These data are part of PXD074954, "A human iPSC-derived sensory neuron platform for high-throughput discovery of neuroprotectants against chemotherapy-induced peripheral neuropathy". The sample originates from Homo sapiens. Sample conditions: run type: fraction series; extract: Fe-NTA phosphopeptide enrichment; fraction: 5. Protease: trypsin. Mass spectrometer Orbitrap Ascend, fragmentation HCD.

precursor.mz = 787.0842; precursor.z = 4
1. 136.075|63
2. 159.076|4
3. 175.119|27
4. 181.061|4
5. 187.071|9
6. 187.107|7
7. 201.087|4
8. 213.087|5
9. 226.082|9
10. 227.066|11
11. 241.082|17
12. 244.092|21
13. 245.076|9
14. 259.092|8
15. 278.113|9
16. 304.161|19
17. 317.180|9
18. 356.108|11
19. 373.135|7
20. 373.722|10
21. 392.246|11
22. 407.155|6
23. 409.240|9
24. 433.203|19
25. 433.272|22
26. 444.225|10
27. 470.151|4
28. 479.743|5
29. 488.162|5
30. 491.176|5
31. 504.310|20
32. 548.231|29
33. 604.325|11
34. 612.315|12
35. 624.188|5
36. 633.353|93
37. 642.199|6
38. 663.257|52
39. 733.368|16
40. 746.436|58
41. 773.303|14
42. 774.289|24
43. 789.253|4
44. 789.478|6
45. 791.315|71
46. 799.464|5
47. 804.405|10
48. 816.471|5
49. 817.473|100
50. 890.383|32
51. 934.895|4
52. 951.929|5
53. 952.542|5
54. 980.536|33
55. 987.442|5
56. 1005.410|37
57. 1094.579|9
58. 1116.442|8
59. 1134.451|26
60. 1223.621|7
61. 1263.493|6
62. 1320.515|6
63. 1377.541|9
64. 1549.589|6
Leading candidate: (+304.21)-QAELAYNEEEDGDGGEEDVQDDEER, secure
Modified residues: a TMTpro tag on the N-terminus; Molecular formula: C120[13C]7H190N32[15N]2O59; Monoisotopic mass: 3144.3088 Da; Error: -0.3 ppm; Backbone bonds with an ion: 21 of 24; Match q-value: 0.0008; Protein match: Protein GOLM2 (GOLM2, Q6P4E1); Species: Homo sapiens; Observed mass: 3144.308 Da
Assigned peaks: b5 817.473 | b3 633.353 | y6 791.315 | Y immonium 136.075 | b4 746.436 | y5 663.257 | y8 1005.410 | b6 980.536 | y7 890.383 | y4 548.231 | y1 175.119 | y9 1134.451 | y6-NH3 774.289 | b1 433.272 | internal NE 244.092 | b2 504.310 | y2 304.161 | y3 433.203 | internal EE-H2O 241.082 | y6-H2O 773.303 | internal ED-H2O 227.066 | y12 1377.541 | internal YN 278.113 | internal ED 245.076 | internal GE 187.071 | b7 1094.579 | internal NE-H2O 226.082 | internal EE 259.092 | y9-H2O 1116.442 | b8 1223.621 | internal NEE 373.135 | y14 1549.589 | y10 1263.493 | y11 1320.515 | a5 789.478 | internal YNE 407.155 | b5-H2O 799.464 | a6 952.542 | internal QDDE 488.162 | internal GE-CO 159.076 | internal AE 201.087